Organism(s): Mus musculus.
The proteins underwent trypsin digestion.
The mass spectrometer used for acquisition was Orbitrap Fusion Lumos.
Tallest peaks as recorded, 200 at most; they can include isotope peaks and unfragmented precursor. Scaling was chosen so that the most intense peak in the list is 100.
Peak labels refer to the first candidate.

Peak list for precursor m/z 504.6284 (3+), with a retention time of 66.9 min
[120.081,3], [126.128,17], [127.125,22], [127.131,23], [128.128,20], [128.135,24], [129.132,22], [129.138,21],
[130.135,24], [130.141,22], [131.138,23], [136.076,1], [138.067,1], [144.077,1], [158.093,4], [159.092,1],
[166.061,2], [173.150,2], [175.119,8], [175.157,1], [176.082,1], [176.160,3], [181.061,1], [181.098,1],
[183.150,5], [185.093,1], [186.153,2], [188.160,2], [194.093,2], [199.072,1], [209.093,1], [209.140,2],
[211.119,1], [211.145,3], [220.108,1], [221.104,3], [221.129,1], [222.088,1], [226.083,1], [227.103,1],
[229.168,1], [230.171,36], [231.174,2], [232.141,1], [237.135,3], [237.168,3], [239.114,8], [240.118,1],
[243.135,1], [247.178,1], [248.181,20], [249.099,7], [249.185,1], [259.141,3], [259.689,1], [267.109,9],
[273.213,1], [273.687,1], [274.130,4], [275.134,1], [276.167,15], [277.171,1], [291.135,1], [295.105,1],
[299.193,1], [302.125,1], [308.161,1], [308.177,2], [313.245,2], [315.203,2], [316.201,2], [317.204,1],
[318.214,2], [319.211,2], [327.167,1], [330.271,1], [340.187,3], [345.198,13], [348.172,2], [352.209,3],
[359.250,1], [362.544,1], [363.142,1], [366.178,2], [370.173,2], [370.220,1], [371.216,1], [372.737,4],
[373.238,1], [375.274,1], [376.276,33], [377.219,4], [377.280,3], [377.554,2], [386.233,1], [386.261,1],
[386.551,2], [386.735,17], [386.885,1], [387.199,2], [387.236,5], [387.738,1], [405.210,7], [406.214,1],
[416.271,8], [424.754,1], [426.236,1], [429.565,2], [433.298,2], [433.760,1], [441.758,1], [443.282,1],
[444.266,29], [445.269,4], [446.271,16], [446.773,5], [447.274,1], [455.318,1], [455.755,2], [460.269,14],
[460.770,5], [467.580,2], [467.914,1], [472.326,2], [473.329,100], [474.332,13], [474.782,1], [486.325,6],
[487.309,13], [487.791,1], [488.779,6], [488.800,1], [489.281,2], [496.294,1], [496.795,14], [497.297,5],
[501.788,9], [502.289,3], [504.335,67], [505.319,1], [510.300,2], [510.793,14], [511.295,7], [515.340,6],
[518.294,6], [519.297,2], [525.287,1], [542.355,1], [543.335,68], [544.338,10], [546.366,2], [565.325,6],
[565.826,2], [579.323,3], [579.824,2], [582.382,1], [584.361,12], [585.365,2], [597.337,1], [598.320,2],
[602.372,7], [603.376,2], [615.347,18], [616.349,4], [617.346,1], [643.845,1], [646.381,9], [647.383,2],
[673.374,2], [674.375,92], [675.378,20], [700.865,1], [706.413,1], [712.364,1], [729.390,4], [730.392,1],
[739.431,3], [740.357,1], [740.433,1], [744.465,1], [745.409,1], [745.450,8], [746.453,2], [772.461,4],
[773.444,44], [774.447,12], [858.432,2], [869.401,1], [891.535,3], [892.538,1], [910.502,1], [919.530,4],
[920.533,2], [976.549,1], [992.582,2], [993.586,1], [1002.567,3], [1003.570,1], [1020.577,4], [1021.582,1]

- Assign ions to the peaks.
  y1 +K(+229.16) 376.276
y2 +P 473.329
y2++ 237.168
y3 +E 602.372
y4 +H 739.431
y4++ 370.220
b1 +(+229.16)-D 345.198
b2 +V 444.266
b3 +V 543.335
b4 +M 674.375
b5 +V 773.444
b6 +H 910.502
b6++ 455.755
y1-NH3 359.250
y2-H2O 455.318
y3-H2O 584.361
a2 416.271
a3 515.340
a4 646.381
a5 745.450
internal EP-H2O 209.093
internal VH-CO 209.140
internal EP 227.103
internal VH 237.135
internal HE-CO 239.114
internal HE-H2O 249.099
internal HE 267.109
internal VHE 366.178
tag ion 230.171
reporter ion 126.128
reporter ion 127.125
reporter ion 127.131
reporter ion 128.128
reporter ion 128.135
reporter ion 129.132
reporter ion 129.138
reporter ion 130.135
reporter ion 130.141
reporter ion 131.138
tag ion 13C 231.174
internal HE-CO 13C 240.118
y1 13C 377.280
b2 13C 445.269
y2 13C 474.332
b3 13C 544.338
y3-H2O 13C 585.365
y3 13C 603.376
a4 13C 647.383
b4 13C 675.378
y4 13C 740.433
a5 13C 746.453
b5 13C 774.447

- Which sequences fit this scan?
  * (+229.16)-DVVMVHEPK(+229.16): 0.99

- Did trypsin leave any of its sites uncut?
  No missed sites.

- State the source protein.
  Kinesin-like protein KIF2A (Kif2a, P28740), residues 251 to 259.